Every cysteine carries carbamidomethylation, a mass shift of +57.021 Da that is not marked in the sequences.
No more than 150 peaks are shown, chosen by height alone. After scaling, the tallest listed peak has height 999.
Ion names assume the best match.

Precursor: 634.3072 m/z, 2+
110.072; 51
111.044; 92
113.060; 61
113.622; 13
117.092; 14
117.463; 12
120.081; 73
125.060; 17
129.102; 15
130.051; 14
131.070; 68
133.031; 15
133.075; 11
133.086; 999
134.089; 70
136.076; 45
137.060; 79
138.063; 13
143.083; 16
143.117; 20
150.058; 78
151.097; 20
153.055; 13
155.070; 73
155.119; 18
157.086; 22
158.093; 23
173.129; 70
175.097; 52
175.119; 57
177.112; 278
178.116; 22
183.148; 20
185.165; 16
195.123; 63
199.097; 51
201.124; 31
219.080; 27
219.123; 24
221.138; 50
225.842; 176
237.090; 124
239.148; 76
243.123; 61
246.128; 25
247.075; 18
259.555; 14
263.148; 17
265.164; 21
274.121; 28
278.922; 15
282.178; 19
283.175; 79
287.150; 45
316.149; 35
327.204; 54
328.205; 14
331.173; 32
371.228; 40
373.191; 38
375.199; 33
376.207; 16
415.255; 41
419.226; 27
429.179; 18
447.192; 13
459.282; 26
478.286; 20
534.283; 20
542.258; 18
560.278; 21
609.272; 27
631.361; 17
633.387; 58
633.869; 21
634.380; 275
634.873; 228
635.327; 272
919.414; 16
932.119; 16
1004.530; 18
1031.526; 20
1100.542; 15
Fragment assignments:
150.06: y1
237.09: y2
609.27: y5
201.12: b2
316.15: b3
447.19: b4
560.28: b5
1031.53: b9
219.08: y2-H2O
429.18: b4-H2O
542.26: b5-H2O
1100.54: b10-H2O
173.13: a2
ID: SIDMLVCLVSM (90%)
Formula: C53H94N12O17S3
Precursor mass error: -1.9 ppm
Cleavages seen: 7 of 10
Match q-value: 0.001
Organism: Homo sapiens
Neutral mass: 1266.600 Da
Residues the ladder does not order: S1-I2, C7-V9

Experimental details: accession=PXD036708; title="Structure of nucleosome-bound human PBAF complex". The biological material was derived from Homo sapiens. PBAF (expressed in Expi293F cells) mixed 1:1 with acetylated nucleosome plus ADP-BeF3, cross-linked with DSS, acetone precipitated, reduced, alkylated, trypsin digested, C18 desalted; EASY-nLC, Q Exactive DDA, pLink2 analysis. Sample conditions: strain: Expi293F; material: purified recombinant PBAF complex bound to acetylated nucleosome; treatment: DSS cross-linking with ADP-BeF3. Protease: trypsin. Measured on Q Exactive (HCD).